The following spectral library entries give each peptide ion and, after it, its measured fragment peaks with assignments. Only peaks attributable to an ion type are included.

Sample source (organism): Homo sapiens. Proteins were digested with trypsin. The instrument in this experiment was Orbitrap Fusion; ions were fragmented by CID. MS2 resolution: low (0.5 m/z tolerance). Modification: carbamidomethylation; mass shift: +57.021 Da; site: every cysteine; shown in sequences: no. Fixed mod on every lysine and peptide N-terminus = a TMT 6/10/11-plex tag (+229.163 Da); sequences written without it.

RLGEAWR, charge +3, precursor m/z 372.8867
  158.16,12 y1-NH3
  159.12,18 imm(W)
  175.16,31 y1
  193.76,22 b1(2+)
  343.42,75 b4(2+)
  361.32,45 y2
  367.08,34 p-H2O(3+)
  378.87,27 b5(2+)
  432.27,81 y3
  433.35,16 y3 M+1
  472.01,100 b6(2+)
  482.33,34 b2-NH3
  539.37,32 b3-NH3
  561.35,19 y4
  618.29,16 y5
  668.43,14 b4-NH3
Match confidence: 99%

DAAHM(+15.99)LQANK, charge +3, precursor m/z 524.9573
  312.87,39 b4(2+)
  376.35,12 y1
  386.35,87 b5(2+)
  442.99,50 b6(2+)
  475.11,38 y6(2+)
  487.38,12 b3
  490.36,34 y2
  491.41,7 y2 M+1
  506.99,100 b7(2+)
  542.49,25 b8(2+)
  561.42,58 y3
  562.47,8 y3 M+1
  624.33,22 b4
  689.32,34 y4
  690.41,7 y4 M+1
Match confidence: 99%

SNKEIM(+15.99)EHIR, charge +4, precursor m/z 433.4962
  213.30,6 y3(2+)
  288.27,7 y2
  351.42,8 y5(2+)
  394.95,27 b3(2+)
  407.71,23 y6(2+)
  413.29,39 b2-H2O
  425.38,14 y3
  426.48,5 y3 M+1
  459.49,100 b4(2+)
  516.03,41 b5(2+)
  554.25,15 y4
  555.33,5 y4 M+1
  589.56,7 b6(2+)
  701.23,6 y5
Match confidence: 99%

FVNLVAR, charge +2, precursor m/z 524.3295
  175.12,43 y1
  377.25,27 b1
  458.13,10 y4 or b2-H2O
  476.36,12 b2
  572.35,13 y5 or b3-H2O
  590.40,39 b3
  671.37,36 y6
  672.37,20 y6 M+1
  703.36,64 b4
  704.33,11 b4 M+1
  802.43,66 b5
  803.50,14 b5 M+1
  873.35,100 b6
  874.39,21 b6 M+1
Match confidence: 99%

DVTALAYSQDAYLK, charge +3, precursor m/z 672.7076
  376.38,55 y1
  377.37,10 y1 M+1
  444.08,9 b2
  482.56,8 b7(2+)
  489.41,47 y2
  490.45,11 y2 M+1
  616.26,8 b4
  647.25,11 b10(2+)
  652.20,45 y3
  682.76,27 b11(2+)
  723.36,12 y4
  729.41,12 b5
  764.72,100 b12(2+)
  787.32,9 y12(2+)
  800.35,26 b6
  801.44,11 b6 M+1
  821.25,77 b13(2+)
  963.31,18 b7
  964.38,12 b7 M+1
Match confidence: 99%

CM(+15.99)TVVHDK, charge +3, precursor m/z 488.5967
  314.78,100 y3(2+)
  360.30,14 b4-H2O(2+)
  364.25,25 y4(2+)
  376.25,58 y1
  377.17,7 y1 M+1
  473.32,22 y2-H2O
  474.26,6 y2-H2O M+1
  545.05,18 b7(2+)
  628.31,57 y3
  629.39,8 y3 M+1
  638.29,14 b3
  727.34,18 y4
  737.23,35 b4
  738.31,5 b4 M+1
  836.63,59 b5
Match confidence: 99%